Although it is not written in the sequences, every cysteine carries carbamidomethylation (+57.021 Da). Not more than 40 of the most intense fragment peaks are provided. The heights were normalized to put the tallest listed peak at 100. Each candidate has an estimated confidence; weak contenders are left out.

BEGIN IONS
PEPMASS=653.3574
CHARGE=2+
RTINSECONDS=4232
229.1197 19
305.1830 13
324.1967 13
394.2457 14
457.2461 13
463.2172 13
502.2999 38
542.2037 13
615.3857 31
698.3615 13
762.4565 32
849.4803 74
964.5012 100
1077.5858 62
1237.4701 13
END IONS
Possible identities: {"EVLDSFLDLVR": "99%"}
Calculated monoisotopic mass: 1304.6976 Da; Precursor error: +2.0 ppm; Intensity explained: 83%; Bond coverage: 6 of 10; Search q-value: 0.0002; Source protein: Amino acid transporter (Slc1a5, Q5U647); Protein positions: 182-192; Organism: Mus musculus; Neutral mass: 1304.700 Da
Assignments: 964.5012 = y8; 849.4803 = y7; 1077.5858 = y9; 502.2999 = y4; 762.4565 = y6; 615.3857 = y5; 229.1197 = b2; 324.1967 = b3-18; 463.2172 = LDSF internal

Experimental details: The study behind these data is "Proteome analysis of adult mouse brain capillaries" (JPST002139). Source species: Mus musculus. Experimental condition: time: adult. The proteins underwent trypsin digestion. The mass spectrometer used for acquisition was TripleTOF 5600.